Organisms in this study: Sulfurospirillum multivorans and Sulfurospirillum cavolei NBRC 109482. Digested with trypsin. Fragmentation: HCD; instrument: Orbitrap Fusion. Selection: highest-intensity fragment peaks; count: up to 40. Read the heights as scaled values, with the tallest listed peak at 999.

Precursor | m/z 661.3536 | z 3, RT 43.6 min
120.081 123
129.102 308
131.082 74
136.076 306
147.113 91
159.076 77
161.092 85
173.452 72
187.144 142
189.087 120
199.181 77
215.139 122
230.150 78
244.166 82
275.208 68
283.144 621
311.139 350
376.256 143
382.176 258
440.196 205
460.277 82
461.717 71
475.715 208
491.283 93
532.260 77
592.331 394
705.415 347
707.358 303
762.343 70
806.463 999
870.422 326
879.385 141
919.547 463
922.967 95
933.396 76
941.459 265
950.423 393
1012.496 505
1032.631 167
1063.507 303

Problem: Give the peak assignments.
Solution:
- y(7), 806.463
- y(8), 919.547
- y(5), 592.331
- b(9), 950.423
- y(6), 705.415
- y(1)-H2O, 129.102
- b(10), 1063.507
- b(9)^2+, 475.715
- b(8)^2+, 440.196
- y(9), 1032.631
- y(3), 376.256
- internal IT-CO, 187.144
- b(8), 879.385
- imm(F), 120.081
- internal IT, 215.139
- b(2), 189.087
- y(4), 491.283
- y(1), 147.113
- a(2), 161.092
- y(8)^2+, 460.277
- internal TK, 230.150
- b(10)^2+, 532.260
- b(9)-NH3, 933.396
- y(2), 275.208

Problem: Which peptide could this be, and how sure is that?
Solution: TSDKFGNEALITITDTKK
Estimated confidence: near certain
Runners-up: none close
Likely co-fragmented peptide: FYAAYGSLDTSK/2 at m/z 661.82, with b(2) 311.139, b(3) 382.176, y(7) 707.358, y(8) 870.422, y(9) 941.459, y(10) 1012.496